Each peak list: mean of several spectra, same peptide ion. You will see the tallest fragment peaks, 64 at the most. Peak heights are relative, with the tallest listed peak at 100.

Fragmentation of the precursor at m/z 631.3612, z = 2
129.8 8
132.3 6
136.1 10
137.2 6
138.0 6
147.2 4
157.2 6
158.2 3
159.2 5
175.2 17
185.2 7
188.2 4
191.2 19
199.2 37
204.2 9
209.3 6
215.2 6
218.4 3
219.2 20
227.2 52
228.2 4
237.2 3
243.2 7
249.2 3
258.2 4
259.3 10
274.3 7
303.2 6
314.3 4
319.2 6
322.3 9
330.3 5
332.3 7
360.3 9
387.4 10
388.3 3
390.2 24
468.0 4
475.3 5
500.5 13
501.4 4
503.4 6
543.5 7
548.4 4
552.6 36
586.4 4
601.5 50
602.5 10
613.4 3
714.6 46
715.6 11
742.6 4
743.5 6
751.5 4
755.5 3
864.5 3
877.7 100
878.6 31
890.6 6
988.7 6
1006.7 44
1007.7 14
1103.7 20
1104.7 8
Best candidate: ASPEYLTLLVR
Estimated probability: 0.99
Could also be: none
Modified residues: none
Formula: C58H96N14O17
Backbone bonds with an ion: 9 of 10
Residues the ladder does not order: A1-S2
What each peak is: imm Y (136.1); y1-18 (157.2); b2 (159.2); y1 (175.2); y2 (274.3); y3 (387.4); y3 isotope (388.3); y4 (500.5); y4 isotope (501.4); b5 (548.4); y9^2 (552.6); y5 (601.5); y5 isotope (602.5); y6 (714.6); y6 isotope (715.6); y7 (877.7); y7 isotope (878.6); y8 (1006.7); y8 isotope (1007.7); y9 (1103.7); y9 isotope (1104.7)

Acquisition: Biological source: Zea mays. Dissociation method: HCD. Fragment masses are of low resolution, good to about 0.5 m/z.